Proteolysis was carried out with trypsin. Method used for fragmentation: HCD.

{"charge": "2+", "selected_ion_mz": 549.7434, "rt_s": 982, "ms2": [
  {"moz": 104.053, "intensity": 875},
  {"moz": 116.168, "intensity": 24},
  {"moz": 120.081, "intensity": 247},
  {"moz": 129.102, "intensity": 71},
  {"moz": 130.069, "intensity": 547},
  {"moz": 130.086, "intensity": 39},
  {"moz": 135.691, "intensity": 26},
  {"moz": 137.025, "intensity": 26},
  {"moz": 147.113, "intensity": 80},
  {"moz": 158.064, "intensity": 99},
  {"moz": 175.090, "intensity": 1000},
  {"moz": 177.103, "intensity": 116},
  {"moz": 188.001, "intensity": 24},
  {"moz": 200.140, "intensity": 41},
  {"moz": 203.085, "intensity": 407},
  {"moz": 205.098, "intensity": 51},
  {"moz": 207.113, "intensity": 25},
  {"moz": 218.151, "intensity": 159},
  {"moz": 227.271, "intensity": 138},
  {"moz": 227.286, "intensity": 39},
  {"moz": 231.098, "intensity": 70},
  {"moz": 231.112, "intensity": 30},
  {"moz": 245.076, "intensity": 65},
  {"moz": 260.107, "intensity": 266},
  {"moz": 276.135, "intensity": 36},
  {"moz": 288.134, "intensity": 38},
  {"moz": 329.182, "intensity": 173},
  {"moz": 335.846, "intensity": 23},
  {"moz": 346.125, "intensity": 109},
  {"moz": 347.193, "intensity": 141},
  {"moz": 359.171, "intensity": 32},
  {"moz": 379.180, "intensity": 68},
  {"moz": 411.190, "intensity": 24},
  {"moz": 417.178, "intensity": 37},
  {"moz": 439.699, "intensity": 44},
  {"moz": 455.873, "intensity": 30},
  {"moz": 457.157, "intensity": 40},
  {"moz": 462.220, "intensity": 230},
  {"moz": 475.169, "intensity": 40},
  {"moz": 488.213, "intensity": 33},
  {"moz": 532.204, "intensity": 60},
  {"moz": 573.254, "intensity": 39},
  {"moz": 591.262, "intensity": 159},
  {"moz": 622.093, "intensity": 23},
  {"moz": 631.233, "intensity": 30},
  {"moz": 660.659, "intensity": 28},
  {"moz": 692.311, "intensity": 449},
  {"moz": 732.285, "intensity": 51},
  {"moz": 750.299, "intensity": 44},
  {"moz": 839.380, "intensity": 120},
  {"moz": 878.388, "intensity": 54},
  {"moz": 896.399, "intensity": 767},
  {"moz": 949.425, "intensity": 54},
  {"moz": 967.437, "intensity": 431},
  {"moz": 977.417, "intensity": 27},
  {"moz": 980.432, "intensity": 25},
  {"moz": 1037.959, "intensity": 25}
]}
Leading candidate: MAGFTEDEAK (confident, 99%)
PTMs: none
Calculated monoisotopic mass: 1097.4699 Da
Precursor error: +2.1 ppm
Intensity explained: 80%
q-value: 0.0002
Peptide ends: one end was not made by the enzyme
Residues the ladder does not order: none
Peak identities: 104.053 = Imm-M, 120.081 = Imm-F, 129.102 = y1-18, 130.086 = y1-17, 147.113 = y1, 175.090 = a2, 177.103 = internal-GF-28, 200.140 = y2-18, 203.085 = b2, 205.098 = internal-GF, 218.151 = y2, 231.098 = internal-TE, 245.076 = internal-ED, 260.107 = b3, 276.135 = internal-AGF, 329.182 = y3-18, 346.125 = internal-TED, 347.193 = y3, 411.190 = y7-18^2, 439.699 = y8-18^2, 462.220 = y4, 475.169 = internal-TEDE, 573.254 = y5-18, 591.262 = y5, 692.311 = y6, 839.380 = y7, 878.388 = y8-18, 896.399 = y8, 949.425 = y9-18, 967.437 = y9